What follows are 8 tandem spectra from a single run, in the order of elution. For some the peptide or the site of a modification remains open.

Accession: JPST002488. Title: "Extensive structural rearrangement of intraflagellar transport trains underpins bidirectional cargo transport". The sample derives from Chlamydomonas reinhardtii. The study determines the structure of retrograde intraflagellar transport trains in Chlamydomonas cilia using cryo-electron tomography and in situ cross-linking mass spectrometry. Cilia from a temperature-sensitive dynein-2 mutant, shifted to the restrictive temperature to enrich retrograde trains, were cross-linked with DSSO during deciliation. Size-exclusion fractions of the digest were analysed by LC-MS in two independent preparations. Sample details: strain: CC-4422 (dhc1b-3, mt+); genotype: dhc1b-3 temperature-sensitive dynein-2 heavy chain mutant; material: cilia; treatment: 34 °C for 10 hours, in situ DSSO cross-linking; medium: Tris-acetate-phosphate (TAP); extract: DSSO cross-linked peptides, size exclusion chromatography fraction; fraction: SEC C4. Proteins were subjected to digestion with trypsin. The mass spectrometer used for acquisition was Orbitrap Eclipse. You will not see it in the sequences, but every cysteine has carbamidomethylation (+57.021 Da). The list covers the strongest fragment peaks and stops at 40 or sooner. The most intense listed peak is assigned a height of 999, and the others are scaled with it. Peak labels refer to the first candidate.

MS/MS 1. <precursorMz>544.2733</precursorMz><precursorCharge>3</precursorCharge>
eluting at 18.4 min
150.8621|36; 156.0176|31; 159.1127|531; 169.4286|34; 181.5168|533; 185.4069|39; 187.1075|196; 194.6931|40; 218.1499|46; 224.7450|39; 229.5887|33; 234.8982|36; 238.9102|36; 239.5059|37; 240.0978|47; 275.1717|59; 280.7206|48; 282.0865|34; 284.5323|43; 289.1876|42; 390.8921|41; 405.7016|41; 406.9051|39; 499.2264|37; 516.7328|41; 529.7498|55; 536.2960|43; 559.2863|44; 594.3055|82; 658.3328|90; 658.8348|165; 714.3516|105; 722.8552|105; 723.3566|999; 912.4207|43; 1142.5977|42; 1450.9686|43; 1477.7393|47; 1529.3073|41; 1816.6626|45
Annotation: 218.1499 is y2 +AK, 289.1876 is y3 +A, 594.3055 is y12++, 658.3328 is y13++ +Q, 722.8552 is y14++ +E, 187.1075 is b2 +SV, 159.1127 is a2
Best match: SVEQARAEEEAAAAAK (prob. 90%)

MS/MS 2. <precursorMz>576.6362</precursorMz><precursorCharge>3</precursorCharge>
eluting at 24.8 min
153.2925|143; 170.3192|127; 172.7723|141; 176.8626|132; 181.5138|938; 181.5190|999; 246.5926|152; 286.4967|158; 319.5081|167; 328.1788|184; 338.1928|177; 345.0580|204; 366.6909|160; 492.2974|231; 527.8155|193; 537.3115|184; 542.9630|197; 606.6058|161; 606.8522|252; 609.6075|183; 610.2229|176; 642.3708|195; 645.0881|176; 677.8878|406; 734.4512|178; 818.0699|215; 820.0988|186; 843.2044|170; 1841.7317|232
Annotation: 492.2974 is y9++, 527.8155 is y10++ +A, 606.8522 is y12++ +SA, 642.3708 is y13++ +A, 677.8878 is y14++ +A
Best match: GNDSAASAAPQAAVEKLK (prob. 90%)

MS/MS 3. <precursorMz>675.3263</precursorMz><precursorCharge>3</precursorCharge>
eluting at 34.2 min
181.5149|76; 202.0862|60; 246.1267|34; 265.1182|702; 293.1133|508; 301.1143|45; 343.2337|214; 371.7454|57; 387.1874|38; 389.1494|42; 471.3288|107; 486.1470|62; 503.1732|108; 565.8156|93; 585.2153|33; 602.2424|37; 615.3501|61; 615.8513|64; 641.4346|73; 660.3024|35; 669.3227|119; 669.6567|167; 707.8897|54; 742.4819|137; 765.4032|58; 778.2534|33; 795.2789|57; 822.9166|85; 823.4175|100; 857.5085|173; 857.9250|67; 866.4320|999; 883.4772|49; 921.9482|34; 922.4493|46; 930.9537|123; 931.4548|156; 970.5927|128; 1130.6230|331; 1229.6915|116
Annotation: 343.2337 is y3 +PVK, 471.3288 is y4 +K, 641.4346 is y6 +GI, 742.4819 is y7 +T, 371.7454 is y7++, 857.5085 is y8 +D, 970.5927 is y9 +I, 1130.6230 is y10 +C, 565.8156 is y10++, 1229.6915 is y11 +V, 615.3501 is y11++, 707.8897 is y13++ +NA, 765.4032 is y14++ +D, 822.9166 is y15++ +D, 866.4320 is y16++ +S, 930.9537 is y17++ +E, 293.1133 is b2 +YE, 795.2789 is b7, 857.9250 is y16-NH3++, 921.9482 is y17-H2O++, 922.4493 is y17-NH3++, 778.2534 is b7-NH3, 265.1182 is a2, 669.3227 is prec-H2O+++, 669.6567 is prec-NH3+++, 301.1143 is int(DNA), 387.1874 is int(IDTG), 389.1494 is int(CID), 615.8513 is y11++ M+1, 823.4175 is y15++ M+1, 931.4548 is y17++ M+1
Best match: YESDDNAVCIDTGIKPVK (prob. 99%)

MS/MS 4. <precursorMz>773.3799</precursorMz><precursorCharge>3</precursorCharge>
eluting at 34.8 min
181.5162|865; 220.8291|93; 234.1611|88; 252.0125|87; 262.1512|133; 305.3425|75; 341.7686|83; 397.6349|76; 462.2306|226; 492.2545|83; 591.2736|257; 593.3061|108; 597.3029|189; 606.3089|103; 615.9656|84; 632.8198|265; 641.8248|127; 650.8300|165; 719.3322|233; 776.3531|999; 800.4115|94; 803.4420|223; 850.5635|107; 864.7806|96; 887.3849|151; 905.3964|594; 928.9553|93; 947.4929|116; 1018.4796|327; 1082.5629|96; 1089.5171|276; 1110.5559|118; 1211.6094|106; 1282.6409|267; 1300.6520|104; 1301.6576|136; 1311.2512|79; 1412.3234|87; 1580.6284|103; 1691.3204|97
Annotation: 262.1512 is y2 +SR, 462.2306 is y4 +AE, 591.2736 is y5 +E, 719.3322 is y6 +Q, 776.3531 is y7 +G, 905.3964 is y8 +E, 1018.4796 is y9 +L, 1089.5171 is y10 +A, 1300.6520 is b12, 650.8300 is b12++, 800.4115 is b15++ +LEG, 928.9553 is b17++ +QE, 887.3849 is y8-H2O, 593.3061 is b5-H2O, 803.4420 is b7-H2O, 947.4929 is b9-H2O, 1110.5559 is b10-H2O, 1211.6094 is b11-H2O, 606.3089 is b11-H2O++, 1282.6409 is b12-H2O, 641.8248 is b12-H2O++, 1301.6576 is b12 M+1
Best match: EPVERPIGSYTALEGQEAESR (prob. 90%)

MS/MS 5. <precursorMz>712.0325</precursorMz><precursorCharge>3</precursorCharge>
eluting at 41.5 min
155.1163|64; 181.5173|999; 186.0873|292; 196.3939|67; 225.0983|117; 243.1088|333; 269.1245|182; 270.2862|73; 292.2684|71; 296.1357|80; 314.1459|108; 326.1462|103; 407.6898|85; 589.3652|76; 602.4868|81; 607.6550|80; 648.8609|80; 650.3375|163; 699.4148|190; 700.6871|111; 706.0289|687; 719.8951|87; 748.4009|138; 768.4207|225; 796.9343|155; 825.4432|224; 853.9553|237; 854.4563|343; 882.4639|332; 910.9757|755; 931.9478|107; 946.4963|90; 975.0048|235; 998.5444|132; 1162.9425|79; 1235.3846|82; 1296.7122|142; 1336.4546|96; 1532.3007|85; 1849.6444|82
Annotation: 748.4009 is y6, 998.5444 is y8 +HL, 1296.7122 is y11 +GQL, 648.8609 is y11++, 719.8951 is y13++ +AA, 768.4207 is y14++ +P, 796.9343 is y15++ +G, 825.4432 is y16++ +G, 853.9553 is y17++ +G, 882.4639 is y18++ +G, 910.9757 is y19++ +G, 946.4963 is y20++ +A, 975.0048 is y21++ +G, 650.3375 is y21+++, 186.0873 is b2 +AN, 243.1088 is b3 +G, 314.1459 is b4 +A, 225.0983 is b3-H2O, 296.1357 is b4-H2O, 706.0289 is prec-H2O+++, 269.1245 is int(GGGP), 854.4563 is y17++ M+1
Best match: ANGAGGGGGPAAGQLHLCTNLLK (prob. 99%)

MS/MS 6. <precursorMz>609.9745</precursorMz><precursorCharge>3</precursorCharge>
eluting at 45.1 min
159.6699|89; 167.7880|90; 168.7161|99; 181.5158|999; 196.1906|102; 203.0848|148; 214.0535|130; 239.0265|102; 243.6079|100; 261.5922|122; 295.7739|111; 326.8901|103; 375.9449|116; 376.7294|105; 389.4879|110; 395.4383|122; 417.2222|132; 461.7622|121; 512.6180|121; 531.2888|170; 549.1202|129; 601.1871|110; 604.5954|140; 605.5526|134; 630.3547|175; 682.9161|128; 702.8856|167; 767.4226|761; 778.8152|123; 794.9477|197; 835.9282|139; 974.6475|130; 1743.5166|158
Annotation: 531.2888 is y5, 630.3547 is y6 +V, 767.4226 is y7 +H
Best match: M[Oxidation]M[Oxidation]PQTLVLDHVSPATR (prob. 60%) or something unlisted (prob. 40%)

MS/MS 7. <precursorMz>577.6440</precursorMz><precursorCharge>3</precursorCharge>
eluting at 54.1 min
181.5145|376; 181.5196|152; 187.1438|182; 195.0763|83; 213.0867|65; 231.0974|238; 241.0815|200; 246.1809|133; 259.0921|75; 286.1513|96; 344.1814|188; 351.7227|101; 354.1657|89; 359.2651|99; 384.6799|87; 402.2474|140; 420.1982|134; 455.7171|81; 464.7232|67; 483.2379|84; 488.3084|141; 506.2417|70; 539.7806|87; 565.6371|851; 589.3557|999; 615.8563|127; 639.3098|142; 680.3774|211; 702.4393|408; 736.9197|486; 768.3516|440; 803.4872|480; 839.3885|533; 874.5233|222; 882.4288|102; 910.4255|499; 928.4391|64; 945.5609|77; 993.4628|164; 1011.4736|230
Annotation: 246.1809 is y2 +VK, 359.2651 is y3 +L, 488.3084 is y4 +E, 589.3557 is y5 +T, 702.4393 is y6 +I, 351.7227 is y6++, 803.4872 is y7 +T, 402.2474 is y7++, 874.5233 is y8 +A, 945.5609 is y9 +A, 615.8563 is y11++ +RE, 680.3774 is y12++ +E, 736.9197 is y13++ +L, 259.0921 is b2 +EE, 928.4391 is b8, 464.7232 is b8++, 241.0815 is b2-H2O, 354.1657 is b3-H2O, 639.3098 is b5-H2O, 768.3516 is b6-H2O, 384.6799 is b6-H2O++, 839.3885 is b7-H2O, 420.1982 is b7-H2O++, 910.4255 is b8-H2O, 455.7171 is b8-H2O++, 1011.4736 is b9-H2O, 506.2417 is b9-H2O++, 231.0974 is a2, 344.1814 is a3, 286.1513 is int(ER)
Best match: EELEREAATITELVK (prob. 99%)

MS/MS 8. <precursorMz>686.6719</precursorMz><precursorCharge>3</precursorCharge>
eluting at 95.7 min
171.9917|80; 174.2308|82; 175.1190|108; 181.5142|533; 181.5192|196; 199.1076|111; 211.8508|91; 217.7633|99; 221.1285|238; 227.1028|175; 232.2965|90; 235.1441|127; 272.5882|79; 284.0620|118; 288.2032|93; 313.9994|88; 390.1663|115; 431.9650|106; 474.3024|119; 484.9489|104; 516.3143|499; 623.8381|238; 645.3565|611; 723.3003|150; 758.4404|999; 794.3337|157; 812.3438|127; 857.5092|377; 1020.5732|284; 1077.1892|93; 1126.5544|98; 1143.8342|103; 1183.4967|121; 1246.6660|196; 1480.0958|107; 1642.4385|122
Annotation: 175.1190 is y1 +R, 288.2032 is y2 +L, 516.3143 is y4 +EV, 645.3565 is y5 +E, 758.4404 is y6 +L, 857.5092 is y7 +V, 1020.5732 is y8 +Y, 1246.6660 is y10 +PE, 623.8381 is y10++, 812.3438 is b7, 794.3337 is b7-H2O, 1183.4967 is b10-H2O, 221.1285 is a2, 199.1076 is int(PE-CO), 227.1028 is int(PE), 390.1663 is int(PEY)
Best match: TFEEASFPEYVLEEVLR (prob. 99%)